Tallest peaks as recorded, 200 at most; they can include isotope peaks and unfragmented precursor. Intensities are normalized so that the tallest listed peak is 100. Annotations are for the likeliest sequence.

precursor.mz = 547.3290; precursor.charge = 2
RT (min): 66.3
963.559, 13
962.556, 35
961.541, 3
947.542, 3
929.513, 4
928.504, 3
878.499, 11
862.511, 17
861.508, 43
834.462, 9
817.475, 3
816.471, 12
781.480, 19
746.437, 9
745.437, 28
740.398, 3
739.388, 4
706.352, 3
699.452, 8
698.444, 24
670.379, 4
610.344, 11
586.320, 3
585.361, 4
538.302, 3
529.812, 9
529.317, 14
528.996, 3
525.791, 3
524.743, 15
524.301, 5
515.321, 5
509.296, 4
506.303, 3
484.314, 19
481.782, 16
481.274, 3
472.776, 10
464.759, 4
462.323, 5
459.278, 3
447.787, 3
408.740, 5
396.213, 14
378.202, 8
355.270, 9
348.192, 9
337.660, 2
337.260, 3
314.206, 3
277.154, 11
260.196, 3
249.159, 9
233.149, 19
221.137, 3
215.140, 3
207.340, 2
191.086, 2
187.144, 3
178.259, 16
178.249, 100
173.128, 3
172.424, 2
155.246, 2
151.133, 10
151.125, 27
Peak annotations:
y2-H2O: 215.14
y2: 233.15
b3-H2O: 337.26
b3: 355.27
y3-H2O: 378.20
y3: 396.21
b8-H2O^2: 472.78
b8^2: 481.78
b4: 484.31
y4: 509.30
b5: 585.36
y5: 610.34
b6: 698.44
b6 M+1: 699.45
y6: 739.39
y7-H2O: 834.46
b7: 861.51
b7 M+1: 862.51
y8-H2O: 947.54
b8: 962.56
b8 M+1: 963.56
Sequence: KILETLYTL [near certain]
Modifications: none
Formula: C52H88N10O15
Error: +0.4 ppm
Intensity explained: 41%
Cleavages seen: 6 of 8
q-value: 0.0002
Protein match: FHF complex subunit HOOK interacting protein 2A (FHIP2A, Q5W0V3)
Location: 86-94
Taxon: Homo sapiens
Measured neutral mass: 1092.643 Da

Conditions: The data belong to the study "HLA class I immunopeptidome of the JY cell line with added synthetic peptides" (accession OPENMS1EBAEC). Sample species: Homo sapiens. Experimental condition: strain: JY cell line. Undigested sample; no protease applied. The technique used to fragment the peptides was CID.